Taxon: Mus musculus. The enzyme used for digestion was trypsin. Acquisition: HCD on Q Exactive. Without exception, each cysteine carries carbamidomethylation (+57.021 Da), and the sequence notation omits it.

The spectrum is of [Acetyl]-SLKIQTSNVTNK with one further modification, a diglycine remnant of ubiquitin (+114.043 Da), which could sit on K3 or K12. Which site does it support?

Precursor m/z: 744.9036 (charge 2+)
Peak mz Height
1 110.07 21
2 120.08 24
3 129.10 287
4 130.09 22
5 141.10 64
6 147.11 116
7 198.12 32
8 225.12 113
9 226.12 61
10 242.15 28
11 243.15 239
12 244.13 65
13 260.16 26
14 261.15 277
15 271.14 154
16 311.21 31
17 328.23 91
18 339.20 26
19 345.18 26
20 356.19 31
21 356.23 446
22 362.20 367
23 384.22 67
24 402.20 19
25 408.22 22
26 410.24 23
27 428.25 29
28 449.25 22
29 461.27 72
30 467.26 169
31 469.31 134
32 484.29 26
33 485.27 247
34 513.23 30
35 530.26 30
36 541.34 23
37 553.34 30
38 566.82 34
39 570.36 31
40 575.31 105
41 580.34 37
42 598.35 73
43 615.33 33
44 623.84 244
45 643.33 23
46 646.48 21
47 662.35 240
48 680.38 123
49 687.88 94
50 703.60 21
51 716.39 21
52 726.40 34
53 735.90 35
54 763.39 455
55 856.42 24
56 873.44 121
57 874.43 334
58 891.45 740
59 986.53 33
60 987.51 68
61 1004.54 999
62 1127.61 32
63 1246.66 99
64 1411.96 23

K3 bears the modification, and the peptide is [Acetyl]-SLK[GG]IQTSNVTNK. K3 accounts for y7 at 763.39, y8 at 891.45 and y9 at 1004.54, which K12 cannot do.

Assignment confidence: 99%
Peaks accounted for: y1 at 147.11, y2 at 261.15, y3 at 362.20, y4 at 461.27, y5 at 575.31, y6 at 662.35, y7 at 763.39, y8 at 891.45, y9 at 1004.54, y10++ at 623.84, y11++ at 680.38, b3 at 485.27, b4 at 598.35, b9 at 1127.61, y1-H2O at 129.10, y1-NH3 at 130.09, y2-H2O at 243.15, y2-NH3 at 244.13, y3-NH3 at 345.18, y8-H2O at 873.44, y8-NH3 at 874.43, y9-H2O at 986.53, y9-NH3 at 987.51, b2-H2O at 225.12, b3-H2O at 467.26, b4-H2O at 580.34, a4 at 570.36, prec-H2O++ at 735.90, internal IQ at 242.15, internal LK[GG]-CO at 328.23, internal LK[GG] at 356.23, internal TSNV at 402.20, internal LK[GG]I at 469.31